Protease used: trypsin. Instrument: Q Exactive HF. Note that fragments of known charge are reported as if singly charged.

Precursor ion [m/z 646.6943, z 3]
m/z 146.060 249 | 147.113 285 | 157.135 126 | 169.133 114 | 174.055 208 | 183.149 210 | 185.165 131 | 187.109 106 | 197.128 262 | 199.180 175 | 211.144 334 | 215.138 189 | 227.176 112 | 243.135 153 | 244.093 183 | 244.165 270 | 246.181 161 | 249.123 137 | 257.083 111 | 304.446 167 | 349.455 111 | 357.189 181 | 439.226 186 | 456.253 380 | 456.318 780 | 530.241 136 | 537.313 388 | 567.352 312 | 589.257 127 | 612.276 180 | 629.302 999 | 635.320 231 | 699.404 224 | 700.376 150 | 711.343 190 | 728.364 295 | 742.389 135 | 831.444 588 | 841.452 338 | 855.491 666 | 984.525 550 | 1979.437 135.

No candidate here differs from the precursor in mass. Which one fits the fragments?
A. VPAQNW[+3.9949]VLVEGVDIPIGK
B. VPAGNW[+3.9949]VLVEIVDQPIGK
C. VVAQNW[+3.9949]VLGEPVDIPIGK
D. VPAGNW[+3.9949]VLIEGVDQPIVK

VPAGNW[+3.9949]VLIEGVDQPIVK, option D. Matched b and y ions stand at 2 for A, 6 for B, 1 for C and 11 for D.

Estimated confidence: good
Matched peaks:
mz,ion
147.113,y1
169.133,a2
183.149,internal-PI-CO
197.128,b2
199.180,internal-LI-CO
211.144,internal-PI
215.138,internal-IE-CO
227.176,internal-LI
243.135,internal-IE
244.093,internal-DQ
246.181,y2
439.226,b5
456.318,y4
567.352,y5-NH3
612.276,b6-NH3
629.302,b6
699.404,y6
700.376,a7
711.343,b7-NH3
728.364,b7
841.452,b8
855.491,y8
984.525,y9